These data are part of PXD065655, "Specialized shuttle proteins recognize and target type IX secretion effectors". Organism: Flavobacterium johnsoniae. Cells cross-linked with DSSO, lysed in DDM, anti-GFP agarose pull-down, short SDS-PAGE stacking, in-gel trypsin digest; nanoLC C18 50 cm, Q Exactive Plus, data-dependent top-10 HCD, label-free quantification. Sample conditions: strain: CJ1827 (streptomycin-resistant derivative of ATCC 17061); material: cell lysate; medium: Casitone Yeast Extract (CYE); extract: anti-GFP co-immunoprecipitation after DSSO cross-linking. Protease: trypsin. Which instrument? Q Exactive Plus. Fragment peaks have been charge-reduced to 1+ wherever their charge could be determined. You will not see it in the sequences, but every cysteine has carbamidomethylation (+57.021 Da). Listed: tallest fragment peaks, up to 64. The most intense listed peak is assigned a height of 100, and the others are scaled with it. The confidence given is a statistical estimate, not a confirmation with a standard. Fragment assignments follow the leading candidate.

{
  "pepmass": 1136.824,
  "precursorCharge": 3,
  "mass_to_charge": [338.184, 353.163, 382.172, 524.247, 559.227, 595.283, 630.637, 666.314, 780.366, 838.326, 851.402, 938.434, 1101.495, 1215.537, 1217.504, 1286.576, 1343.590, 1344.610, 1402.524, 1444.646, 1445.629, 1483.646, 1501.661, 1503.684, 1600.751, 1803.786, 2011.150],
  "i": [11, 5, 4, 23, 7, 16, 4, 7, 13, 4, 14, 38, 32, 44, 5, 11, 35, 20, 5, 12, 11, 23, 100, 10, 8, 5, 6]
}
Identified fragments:
- 338.184: y2
- 524.247: y4
- 595.283: y5
- 666.314: y6
- 780.366: y7
- 851.402: y8
- 938.434: y9
- 1101.495: y10
- 1215.537: y11
- 1286.576: y12
- 1343.590: y13
- 1444.646: y14
- 1501.661: y15
- 1600.751: y16
- 559.227: b5
- 1483.646: y15-H2O
- 382.172: b4-NH3
Candidate: ANVNCANEATNCTWTTVGTGANYSANAAGEYR (90%)
Modifications: only the fixed ones
Elemental formula: C139H210N44O53S2
Monoisotopic mass: 3407.4531 Da
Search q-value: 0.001
Protein: SprB (sprB, A1E5U5)
Position in protein: 135-166
Peptide ends: one end was not made by the enzyme
Residues the ladder does not order: A1-C5, A6-T16, G29-E30, Y31-R32